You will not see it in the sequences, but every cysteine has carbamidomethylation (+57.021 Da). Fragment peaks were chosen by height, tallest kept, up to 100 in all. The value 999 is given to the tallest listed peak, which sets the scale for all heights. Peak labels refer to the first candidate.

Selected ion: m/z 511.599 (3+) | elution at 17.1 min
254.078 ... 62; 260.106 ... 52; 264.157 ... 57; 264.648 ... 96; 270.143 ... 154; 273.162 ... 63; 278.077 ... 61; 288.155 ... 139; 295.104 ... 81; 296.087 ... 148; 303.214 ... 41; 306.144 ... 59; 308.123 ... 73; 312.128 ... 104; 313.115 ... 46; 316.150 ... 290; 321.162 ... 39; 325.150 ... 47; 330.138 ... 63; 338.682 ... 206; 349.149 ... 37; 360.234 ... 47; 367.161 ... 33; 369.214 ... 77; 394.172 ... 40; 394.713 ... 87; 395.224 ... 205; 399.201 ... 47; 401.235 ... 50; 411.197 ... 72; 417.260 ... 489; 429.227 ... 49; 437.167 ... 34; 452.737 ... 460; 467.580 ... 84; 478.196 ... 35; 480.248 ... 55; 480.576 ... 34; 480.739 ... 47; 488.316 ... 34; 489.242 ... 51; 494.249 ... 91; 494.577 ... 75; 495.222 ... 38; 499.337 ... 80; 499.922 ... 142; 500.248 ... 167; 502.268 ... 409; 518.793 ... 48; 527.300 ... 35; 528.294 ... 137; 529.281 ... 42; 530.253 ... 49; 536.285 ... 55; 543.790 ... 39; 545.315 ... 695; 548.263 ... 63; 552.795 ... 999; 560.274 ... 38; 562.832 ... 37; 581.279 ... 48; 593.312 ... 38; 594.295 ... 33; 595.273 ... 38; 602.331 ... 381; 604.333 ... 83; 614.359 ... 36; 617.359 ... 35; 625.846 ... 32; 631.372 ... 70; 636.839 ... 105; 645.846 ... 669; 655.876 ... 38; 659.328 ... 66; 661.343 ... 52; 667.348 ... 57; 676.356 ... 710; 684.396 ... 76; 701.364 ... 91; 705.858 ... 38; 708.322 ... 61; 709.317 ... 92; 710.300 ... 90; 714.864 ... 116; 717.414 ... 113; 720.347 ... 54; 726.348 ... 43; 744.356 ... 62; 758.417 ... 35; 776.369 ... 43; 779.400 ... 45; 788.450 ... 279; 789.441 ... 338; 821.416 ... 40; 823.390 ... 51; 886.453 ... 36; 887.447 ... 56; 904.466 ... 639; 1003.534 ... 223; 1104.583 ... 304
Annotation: {"int. MQ": 260.106, "y5-NH3++": 264.648, "int. SVT-H2O": 270.143, "y5++": 273.162, "int. SVT": 288.155, "y2": 303.214, "b3-H2O": 312.128, "b3-NH3": 313.115, "int. TVD": 316.150, "b3": 330.138, "y6++": 338.682, "y3": 360.234, "y7++": 395.224, "b4-H2O": 411.197, "y4": 417.260, "y8++": 452.737, "y9++": 502.268, "y5-NH3": 528.294, "b5": 530.253, "y10-H2O++": 543.790, "y5": 545.315, "y10++": 552.795, "y11++": 602.331, "y12-H2O++": 636.839, "y12++": 645.846, "y6-NH3": 659.328, "y6": 676.356, "y13-NH3++": 701.364, "b7-H2O": 726.348, "b7": 744.356, "y7": 789.441, "y8-H2O": 886.453, "y8-NH3": 887.447, "y8": 904.466, "y9": 1003.534, "y10": 1104.583}
Interpretation: NQSVTVDIMQGGRK
Chance of being right: 99%
Mods: none; Theoretical neutral mass: 1531.7777 Da; Backbone bonds with an ion: 11 of 13; From protein: diguanylate cyclase (HNV28_36875, A0A7Y4IR32); Protein's organism: Myxococcus xanthus; Neutral mass: 1531.775 Da

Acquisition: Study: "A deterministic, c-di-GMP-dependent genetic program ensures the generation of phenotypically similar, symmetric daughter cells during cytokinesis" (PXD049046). The sample was obtained from Myxococcus xanthus. The sample: material: cells; treatment: biotin 100 µM and cephalexin 35 µg/ml; time: 4 h; medium: 1% CTT liquid medium; extract: streptavidin enrichment of biotinylated proteins, on-bead tryptic digest. enzyme=trypsin. Setup: Orbitrap Exploris 480, HCD.